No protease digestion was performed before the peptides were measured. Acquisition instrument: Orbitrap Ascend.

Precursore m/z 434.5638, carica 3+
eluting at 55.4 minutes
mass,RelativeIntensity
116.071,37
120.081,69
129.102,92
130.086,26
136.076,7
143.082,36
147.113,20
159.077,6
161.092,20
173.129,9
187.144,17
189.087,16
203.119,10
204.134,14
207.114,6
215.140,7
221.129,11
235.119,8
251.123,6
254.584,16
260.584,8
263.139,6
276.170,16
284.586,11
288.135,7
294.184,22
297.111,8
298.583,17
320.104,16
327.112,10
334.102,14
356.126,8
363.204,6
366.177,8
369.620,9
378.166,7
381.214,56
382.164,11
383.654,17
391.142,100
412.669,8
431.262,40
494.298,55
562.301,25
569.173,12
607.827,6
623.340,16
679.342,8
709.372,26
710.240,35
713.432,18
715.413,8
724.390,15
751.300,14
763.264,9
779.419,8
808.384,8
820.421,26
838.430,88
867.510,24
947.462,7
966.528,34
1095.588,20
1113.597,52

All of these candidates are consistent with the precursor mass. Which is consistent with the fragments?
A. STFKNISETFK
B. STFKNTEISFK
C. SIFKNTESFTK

Option B: STFKNTEISFK. Matched b and y ions per candidate: 8 for A, 13 for B and 3 for C.

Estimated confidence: 99%
Marked peaks: 120.08 imm(F), 129.10 y1-18, 130.09 y1-17, 147.11 y1, 161.09 a2, 189.09 b2, 276.17 y2-18, 294.18 y2, 363.20 y3-18, 381.21 y3, 494.30 y4, 607.83 y10(2+), 623.34 y5, 679.34 b6, 724.39 y6, 808.38 b7, 820.42 y7-18, 838.43 y7, 966.53 y8, 1095.59 y9-18, 1113.60 y9